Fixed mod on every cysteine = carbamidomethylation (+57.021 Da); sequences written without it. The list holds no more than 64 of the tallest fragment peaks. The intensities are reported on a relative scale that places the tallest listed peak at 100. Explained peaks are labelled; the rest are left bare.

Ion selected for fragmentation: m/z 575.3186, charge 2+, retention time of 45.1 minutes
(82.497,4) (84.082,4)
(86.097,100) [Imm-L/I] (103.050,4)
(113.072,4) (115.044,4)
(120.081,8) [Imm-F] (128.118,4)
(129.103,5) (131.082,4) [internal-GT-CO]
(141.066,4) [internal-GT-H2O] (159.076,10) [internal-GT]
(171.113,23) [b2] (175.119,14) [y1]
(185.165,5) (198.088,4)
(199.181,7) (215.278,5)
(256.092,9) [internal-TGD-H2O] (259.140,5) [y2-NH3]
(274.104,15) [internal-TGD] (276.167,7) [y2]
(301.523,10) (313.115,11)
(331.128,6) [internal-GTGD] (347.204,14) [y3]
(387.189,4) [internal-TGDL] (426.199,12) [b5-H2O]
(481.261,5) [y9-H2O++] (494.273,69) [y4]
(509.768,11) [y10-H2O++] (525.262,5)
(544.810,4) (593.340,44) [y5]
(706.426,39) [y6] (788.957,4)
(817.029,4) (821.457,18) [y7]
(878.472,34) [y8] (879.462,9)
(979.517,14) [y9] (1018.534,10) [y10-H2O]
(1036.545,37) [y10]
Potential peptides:
1. IGTGDLVFATR (0.99)
Mods: none; Formula: C51H84N14O16; Calculated mass: 1148.6190 Da; Precursor mass error: +3.2 ppm; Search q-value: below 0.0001; Source protein: PhzF family phenazine biosynthesis protein (OGH68_30175, A0ABY6IEA9); Protein positions: 96-106; Taxon: Streptomyces peucetius; Measured neutral mass: 1148.623 Da; Order taken from the database: none

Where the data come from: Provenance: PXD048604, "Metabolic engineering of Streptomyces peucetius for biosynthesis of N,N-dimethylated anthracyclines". The sample was taken from Streptomyces peucetius subsp. caesius. The sample was digested using trypsin. Instrument: Q Exactive HF, HCD.